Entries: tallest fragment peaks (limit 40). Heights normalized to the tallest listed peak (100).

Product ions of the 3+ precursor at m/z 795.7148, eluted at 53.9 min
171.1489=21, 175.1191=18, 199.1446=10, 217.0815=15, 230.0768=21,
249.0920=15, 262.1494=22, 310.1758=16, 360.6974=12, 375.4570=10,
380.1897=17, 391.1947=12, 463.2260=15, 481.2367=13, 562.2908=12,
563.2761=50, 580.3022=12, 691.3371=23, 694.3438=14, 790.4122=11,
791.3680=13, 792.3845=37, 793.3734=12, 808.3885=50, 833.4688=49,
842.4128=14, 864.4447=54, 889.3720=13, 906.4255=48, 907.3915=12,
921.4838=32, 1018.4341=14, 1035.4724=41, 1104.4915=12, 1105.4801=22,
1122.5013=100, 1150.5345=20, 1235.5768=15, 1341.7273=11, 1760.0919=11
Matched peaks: 175.1191: y1; 262.1494: y2; 391.1947: y3; 563.2761: y5; 691.3371: y6; 792.3845: y7; 906.4255: y8; 1035.4724: y9; 1122.5013: y10; 1235.5768: y11; 380.1897: b3; 481.2367: b4; 580.3022: b5; 694.3438: b6; 808.3885: b7; 921.4838: b8; 1150.5345: b10; 1018.4341: y9-NH3; 1104.4915: y10-H2O; 1105.4801: y10-NH3; 463.2260: b4-H2O; 562.2908: b5-H2O; 791.3680: b7-NH3; 217.0815: int. SE; 230.0768: int. DN
Best candidate: LEHTVNNLDNISENTQTAESR (prob. 0.99)
Modifications: none | Calculated monoisotopic mass: 2384.1204 Da | Error: +0.9 ppm | Intensity explained: 70% | Bonds covered: 16 of 20 | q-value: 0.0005 | Precursor neutral mass: 2384.123 Da | Residues the ladder does not order: L1-H3, D9-N10, T17-A18

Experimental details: Experimental condition: organism: human gut metagenome; material: feces. enzyme=trypsin. The experiment used Q Exactive HF as its mass spectrometer.